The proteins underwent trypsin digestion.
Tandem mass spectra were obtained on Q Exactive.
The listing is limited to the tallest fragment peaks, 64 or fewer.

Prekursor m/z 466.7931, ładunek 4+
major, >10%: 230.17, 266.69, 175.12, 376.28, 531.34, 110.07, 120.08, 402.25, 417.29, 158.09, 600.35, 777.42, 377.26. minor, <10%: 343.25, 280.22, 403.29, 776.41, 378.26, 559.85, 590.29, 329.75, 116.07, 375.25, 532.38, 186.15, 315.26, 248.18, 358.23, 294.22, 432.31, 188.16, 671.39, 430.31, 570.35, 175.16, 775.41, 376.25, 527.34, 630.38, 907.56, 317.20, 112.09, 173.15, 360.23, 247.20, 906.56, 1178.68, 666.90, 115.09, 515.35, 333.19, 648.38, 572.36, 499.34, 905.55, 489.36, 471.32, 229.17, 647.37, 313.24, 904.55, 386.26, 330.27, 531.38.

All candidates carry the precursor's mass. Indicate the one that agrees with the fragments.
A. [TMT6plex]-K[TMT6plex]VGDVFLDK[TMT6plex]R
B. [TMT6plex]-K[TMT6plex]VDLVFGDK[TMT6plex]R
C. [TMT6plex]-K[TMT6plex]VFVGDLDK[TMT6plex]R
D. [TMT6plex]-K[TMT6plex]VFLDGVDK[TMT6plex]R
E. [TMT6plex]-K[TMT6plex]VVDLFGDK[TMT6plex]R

D, sequence [TMT6plex]-K[TMT6plex]VFLDGVDK[TMT6plex]R. Matched ions (b and y): 7 for A, 6 for B, 7 for C, 10 for D and 6 for E.

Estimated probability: 99%
Peak labels: 112.09 [imm. R-NH3]; 120.08 [imm. F]; 158.09 [y1-NH3]; 175.12 [y1]; 230.17 [whole tag]; 266.69 [y2++]; 294.22 [b1++]; 402.25 [y5++]; 417.29 [b3++]; 515.35 [y2-NH3]; 531.34 [b5++]; 532.38 [y2]; 559.85 [b6++]; 572.36 [internal VDK[TMT6plex]]; 630.38 [y3-NH3]; 666.90 [b8++]; 1178.68 [y8]